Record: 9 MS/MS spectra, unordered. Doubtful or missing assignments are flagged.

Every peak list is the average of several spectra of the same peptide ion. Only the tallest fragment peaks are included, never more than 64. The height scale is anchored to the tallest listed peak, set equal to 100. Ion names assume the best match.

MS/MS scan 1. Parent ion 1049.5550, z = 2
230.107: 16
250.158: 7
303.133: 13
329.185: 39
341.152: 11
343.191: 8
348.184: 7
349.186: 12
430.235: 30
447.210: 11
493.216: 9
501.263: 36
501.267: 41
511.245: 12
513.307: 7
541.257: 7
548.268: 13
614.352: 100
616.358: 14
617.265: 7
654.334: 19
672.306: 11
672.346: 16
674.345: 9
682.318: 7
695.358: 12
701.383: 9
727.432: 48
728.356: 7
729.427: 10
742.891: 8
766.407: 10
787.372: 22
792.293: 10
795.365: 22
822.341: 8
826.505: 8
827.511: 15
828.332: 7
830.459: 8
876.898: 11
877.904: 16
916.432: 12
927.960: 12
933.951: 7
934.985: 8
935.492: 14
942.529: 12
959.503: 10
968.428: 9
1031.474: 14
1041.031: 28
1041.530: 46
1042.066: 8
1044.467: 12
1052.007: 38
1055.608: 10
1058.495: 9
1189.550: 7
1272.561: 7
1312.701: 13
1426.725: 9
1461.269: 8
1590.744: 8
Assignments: y_3 +PGR at 329.185, y_4 +T at 430.235, y_5 +A at 501.267, y_6 +I at 614.352, y_7 +I at 727.432, y_8 +V at 826.505, y_13 at 1426.725, y_17²⁺ at 934.985, b_2 +TQ at 230.107, b_3 +L at 343.191, b_6 +ESL at 672.346, b_7 +D at 787.372, b_9 +QE at 1044.467, b_11 +LD at 1272.561, b_5-H2O at 541.257, b_6-H2O at 654.334, precursor-NH3²⁺ at 1041.031, y_17²⁺ isotope at 935.492, precursor-NH3²⁺ isotope at 1041.530
Sequences that fit:
  TQLESLDQELDVIIATPGR (0.99)

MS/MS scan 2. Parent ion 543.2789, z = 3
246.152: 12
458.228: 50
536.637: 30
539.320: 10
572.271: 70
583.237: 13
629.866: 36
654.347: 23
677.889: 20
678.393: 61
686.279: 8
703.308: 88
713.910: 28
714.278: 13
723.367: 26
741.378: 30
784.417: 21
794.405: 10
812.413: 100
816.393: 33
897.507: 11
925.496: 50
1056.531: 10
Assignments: y_2 +AR at 246.152, y_4 +PD at 458.228, y_5 +N at 572.271, y_6 +M at 703.308, y_7 +L at 816.393, b_5 at 539.320, b_6 +D at 654.347, b_7 +S at 741.378, b_8 +A at 812.413, b_9 +L at 925.496, b_10 +M at 1056.531, y_6-NH3 at 686.279, b_7-H2O at 723.367, b_8-H2O at 794.405, a_8 at 784.417, a_9 at 897.507
Sequences that fit:
  RPITADSALMNPDAR (0.99)

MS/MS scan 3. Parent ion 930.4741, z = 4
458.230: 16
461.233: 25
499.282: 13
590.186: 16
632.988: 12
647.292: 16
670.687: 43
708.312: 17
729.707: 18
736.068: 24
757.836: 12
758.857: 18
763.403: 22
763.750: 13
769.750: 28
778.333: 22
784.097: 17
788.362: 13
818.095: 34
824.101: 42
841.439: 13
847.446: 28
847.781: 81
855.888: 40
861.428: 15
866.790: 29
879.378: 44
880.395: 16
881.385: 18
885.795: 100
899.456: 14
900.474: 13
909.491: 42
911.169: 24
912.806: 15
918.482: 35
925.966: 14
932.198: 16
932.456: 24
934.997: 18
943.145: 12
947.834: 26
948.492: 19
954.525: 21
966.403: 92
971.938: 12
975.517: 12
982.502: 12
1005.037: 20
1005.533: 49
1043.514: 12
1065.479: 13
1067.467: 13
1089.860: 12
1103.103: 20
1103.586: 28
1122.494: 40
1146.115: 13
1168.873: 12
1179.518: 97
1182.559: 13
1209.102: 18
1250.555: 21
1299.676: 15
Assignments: y_5 at 647.292, y_6 +M at 778.333, y_7 +T at 879.378, y_8 +S at 966.403, y_9 +V at 1065.479, y_10 +G at 1122.494, y_11 +G at 1179.518, y_12 +A at 1250.555, y_14²⁺ +TY at 757.836, y_16²⁺ +PV at 855.888, b_17²⁺ at 948.492, b_18²⁺ +I at 1005.037, b_20²⁺ +PV at 1103.103, b_23³⁺ +TYA at 847.446, b_26³⁺ +GGV at 918.482, precursor-H2O⁴⁺ at 925.966, internal PVTY at 461.233, b_23³⁺ isotope at 847.781, y_7 isotope at 880.395, y_7 2nd isotope at 881.385
Sequences that fit:
  RLGIDEELVELLGHHSPIPVTYAGGVSTMDDLER (0.90)

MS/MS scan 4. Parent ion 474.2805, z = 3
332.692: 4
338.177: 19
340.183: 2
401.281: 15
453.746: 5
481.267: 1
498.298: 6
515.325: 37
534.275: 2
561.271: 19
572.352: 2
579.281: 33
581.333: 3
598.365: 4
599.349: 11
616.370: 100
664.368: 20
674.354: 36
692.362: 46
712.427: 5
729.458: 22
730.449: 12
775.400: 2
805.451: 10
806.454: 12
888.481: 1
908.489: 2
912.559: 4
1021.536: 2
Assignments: y_3 +LLR at 401.281, y_4 +N at 515.325, y_5 +T at 616.370, y_6 +I at 729.458, b_3 +SLH at 338.177, b_6 +PGS at 579.281, b_7 +I at 692.362, b_8 +I at 805.451, b_9²⁺ +T at 453.746, y_4-NH3 at 498.298, y_5-H2O at 598.365, y_5-NH3 at 599.349, y_6-NH3 at 712.427, b_6-H2O at 561.271, b_7-H2O at 674.354, b_9-H2O at 888.481, a_7 at 664.368, y_6 isotope at 730.449
Sequences that fit:
  SLHPGSIITNLLR (0.99)

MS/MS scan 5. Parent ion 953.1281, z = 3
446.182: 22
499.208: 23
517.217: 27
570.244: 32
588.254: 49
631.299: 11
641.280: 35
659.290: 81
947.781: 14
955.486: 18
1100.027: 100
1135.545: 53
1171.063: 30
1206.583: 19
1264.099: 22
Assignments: y_20²⁺ at 1100.027, y_21²⁺ +A at 1135.545, y_22²⁺ +A at 1171.063, y_23²⁺ +A at 1206.583, y_24²⁺ +D at 1264.099, b_5 at 446.182, b_6 +A at 517.217, b_7 +A at 588.254, b_8 +A at 659.290, b_6-H2O at 499.208, b_7-H2O at 570.244, b_8-H2O at 641.280, a_8 at 631.299
Sequences that fit:
  SGSVDAAAPNDTVVAVQESDENTDKPLK (0.60)
  none of these (0.40)

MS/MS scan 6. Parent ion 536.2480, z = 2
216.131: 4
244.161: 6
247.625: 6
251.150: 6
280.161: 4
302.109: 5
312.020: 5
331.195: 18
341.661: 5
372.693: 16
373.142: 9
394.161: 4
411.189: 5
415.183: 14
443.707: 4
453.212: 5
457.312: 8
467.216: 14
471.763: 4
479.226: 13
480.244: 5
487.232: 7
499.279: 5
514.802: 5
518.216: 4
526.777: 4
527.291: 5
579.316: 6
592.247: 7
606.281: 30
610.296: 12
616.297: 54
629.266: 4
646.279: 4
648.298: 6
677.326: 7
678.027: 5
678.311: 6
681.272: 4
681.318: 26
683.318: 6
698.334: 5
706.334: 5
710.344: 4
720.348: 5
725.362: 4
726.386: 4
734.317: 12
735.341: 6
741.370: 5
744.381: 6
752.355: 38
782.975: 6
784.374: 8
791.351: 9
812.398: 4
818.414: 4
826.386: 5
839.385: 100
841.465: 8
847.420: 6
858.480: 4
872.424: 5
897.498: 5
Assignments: y_5 at 610.296, y_6 +A at 681.318, y_7 +A at 752.355, y_8 +S at 839.385, y_7-NH3 at 735.341, y_8-H2O²⁺ at 411.189, b_3-H2O at 302.109, b_4-H2O at 373.142
Sequences that fit:
  TMSAATNYGR (0.90)

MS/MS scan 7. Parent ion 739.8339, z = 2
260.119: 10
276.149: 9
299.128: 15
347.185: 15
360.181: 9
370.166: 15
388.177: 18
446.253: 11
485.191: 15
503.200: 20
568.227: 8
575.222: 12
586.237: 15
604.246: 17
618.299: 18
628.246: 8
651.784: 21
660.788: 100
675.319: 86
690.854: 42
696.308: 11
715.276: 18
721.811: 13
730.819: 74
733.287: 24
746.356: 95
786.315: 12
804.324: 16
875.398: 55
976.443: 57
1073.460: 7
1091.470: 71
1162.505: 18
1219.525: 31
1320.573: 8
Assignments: y_2 +EK at 276.149, y_3 +A at 347.185, y_4 +V at 446.253, y_6 +GD at 618.299, y_7 +G at 675.319, y_8 +A at 746.356, y_9 +E at 875.398, y_10 +T at 976.443, y_11 +D at 1091.470, y_12 +A at 1162.505, y_13 +G at 1219.525, y_14 +T at 1320.573, y_14²⁺ at 660.788, y_15²⁺ +A at 696.308, b_3 +SAT at 260.119, b_5 +GA at 388.177, b_6 +D at 503.200, b_7 +T at 604.246, b_8 +E at 733.287, b_9 +A at 804.324, y_11-H2O at 1073.460, y_14-H2O²⁺ at 651.784, b_4-H2O at 299.128, b_5-H2O at 370.166, b_6-H2O at 485.191, b_7-H2O at 586.237, b_8-H2O at 715.276, b_9-H2O at 786.315, a_5 at 360.181, precursor-H2O²⁺ at 730.819
Sequences that fit:
  SATGADTEAGGDVAEK (0.99)

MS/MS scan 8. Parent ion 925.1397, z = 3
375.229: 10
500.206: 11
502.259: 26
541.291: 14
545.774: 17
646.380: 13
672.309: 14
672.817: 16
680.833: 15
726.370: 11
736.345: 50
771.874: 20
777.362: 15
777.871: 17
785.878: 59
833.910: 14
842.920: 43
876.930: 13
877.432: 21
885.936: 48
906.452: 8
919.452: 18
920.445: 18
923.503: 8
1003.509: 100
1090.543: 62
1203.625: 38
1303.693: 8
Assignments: y_3 +TVR at 375.229, y_6 +SLA at 646.380, y_8 +EM at 906.452, y_9 +P at 1003.509, y_9²⁺ at 502.259, y_10 +S at 1090.543, y_10²⁺ at 545.774, y_11 +L at 1203.625, b_12²⁺ at 736.345, b_13²⁺ +V at 785.878, b_15²⁺ +LS at 885.936, b_13-NH3²⁺ at 777.362, b_14-NH3²⁺ at 833.910, b_15-H2O²⁺ at 876.930, precursor-NH3³⁺ at 919.452, internal PC[Carbamidomethyl]IE at 500.206, internal PC[Carbamidomethyl]IEIL at 726.370, b_13-NH3²⁺ isotope at 777.871, b_15-H2O²⁺ isotope at 877.432
Sequences that fit:
  TKPC[Carbamidomethyl]IEILC[Carbamidomethyl]NNQVLSPEMSLATVR (0.90)

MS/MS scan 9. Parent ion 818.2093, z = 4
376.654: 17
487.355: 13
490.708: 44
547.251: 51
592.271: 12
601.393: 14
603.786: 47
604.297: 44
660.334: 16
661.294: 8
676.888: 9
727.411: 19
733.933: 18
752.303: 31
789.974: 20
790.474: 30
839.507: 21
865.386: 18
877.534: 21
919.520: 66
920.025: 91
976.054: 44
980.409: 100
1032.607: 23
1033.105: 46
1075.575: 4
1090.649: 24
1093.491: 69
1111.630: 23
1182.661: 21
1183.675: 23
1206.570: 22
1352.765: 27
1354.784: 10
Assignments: y_4 at 487.355, y_5 +N at 601.393, y_7 +LY at 877.534, y_9 +AY at 1111.630, y_10 +A at 1182.661, y_12 +GI at 1352.765, y_12²⁺ at 676.888, y_14²⁺ +IL at 789.974, y_15²⁺ +V at 839.507, y_16²⁺ +C[Carbamidomethyl] at 919.520, y_17²⁺ +L at 976.054, y_18²⁺ +L at 1032.607, b_5 at 592.271, b_6 +C[Carbamidomethyl] at 752.303, b_6²⁺ at 376.654, b_7 +I at 865.386, b_8 +D at 980.409, b_8²⁺ at 490.708, b_9 +I at 1093.491, b_9²⁺ at 547.251, b_10 +I at 1206.570, b_10²⁺ at 603.786, b_11²⁺ +L at 660.334, b_10²⁺ isotope at 604.297, y_14²⁺ isotope at 790.474, y_16²⁺ isotope at 920.025, y_18²⁺ isotope at 1033.105, y_10 isotope at 1183.675
Sequences that fit:
  SSRNFC[Carbamidomethyl]IDIILLC[Carbamidomethyl]VILGIAAYLYNVLKK (0.99)

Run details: Species: Zea mays. The peptide ions were fragmented by CID.